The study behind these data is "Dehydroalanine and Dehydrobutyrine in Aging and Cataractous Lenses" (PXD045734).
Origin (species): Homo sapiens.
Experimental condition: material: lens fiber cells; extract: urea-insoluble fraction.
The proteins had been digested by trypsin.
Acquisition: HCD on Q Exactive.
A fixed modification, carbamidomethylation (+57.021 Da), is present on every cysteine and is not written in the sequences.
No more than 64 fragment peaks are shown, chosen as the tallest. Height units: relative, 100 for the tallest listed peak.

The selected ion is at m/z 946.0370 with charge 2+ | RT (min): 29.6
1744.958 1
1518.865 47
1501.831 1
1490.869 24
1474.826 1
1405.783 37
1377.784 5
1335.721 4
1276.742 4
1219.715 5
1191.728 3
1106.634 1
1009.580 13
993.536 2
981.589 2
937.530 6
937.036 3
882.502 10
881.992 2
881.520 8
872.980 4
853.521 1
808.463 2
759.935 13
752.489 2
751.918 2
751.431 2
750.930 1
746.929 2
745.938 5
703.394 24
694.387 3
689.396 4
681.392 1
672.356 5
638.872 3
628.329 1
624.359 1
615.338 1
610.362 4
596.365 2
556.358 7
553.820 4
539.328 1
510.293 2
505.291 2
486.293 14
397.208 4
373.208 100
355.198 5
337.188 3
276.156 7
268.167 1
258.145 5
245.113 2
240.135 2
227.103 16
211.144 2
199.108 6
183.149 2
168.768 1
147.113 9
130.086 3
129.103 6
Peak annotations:
- 147.113: y1
- 276.156: y2
- 373.208: y3
- 486.293: y4
- 615.338: y5
- 672.356: y6
- 882.502: y8
- 1335.721: y12
- 556.358: b5
- 881.520: b8
- 1009.580: b9
- 505.291: b9^2
- 1106.634: b10
- 553.820: b10^2
- 1219.715: b11
- 610.362: b11^2
- 1276.742: b12
- 638.872: b12^2
- 1405.783: b13
- 703.394: b13^2
- 1518.865: b14
- 759.935: b14^2
- 808.463: b15^2
- 1744.958: b16
- 872.980: b16^2
- 129.103: y1-H2O
- 130.086: y1-NH3
- 258.145: y2-H2O
- 355.198: y3-H2O
- 539.328: b5-NH3
- 694.387: b13-H2O^2
- 1501.831: b14-NH3
- 750.930: b14-H2O^2
- 751.431: b14-NH3^2
- 853.521: a8
- 981.589: a9
- 1191.728: a11
- 1377.784: a13
- 1490.869: a14
- 937.036: precursor-H2O^2
- 937.530: precursor-NH3^2
- 183.149: internal-PL-CO
- 199.108: internal-PE-CO
- 211.144: internal-PL
- 227.103: internal-PE
- 268.167: internal-PLG
- 397.208: internal-PLGE
- 510.293: internal-PLGEI
Best hit: SALKRPVEQPLGEIPEK, confident
Share of listed intensity explained: 93%; Bond coverage: 10 of 16; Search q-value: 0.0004; Source protein: Gap junction alpha-8 protein (GJA8, P48165); Taxon: Homo sapiens; Observed mass: 1890.059 Da; Residues the ladder does not order: S1-R5, P6-E8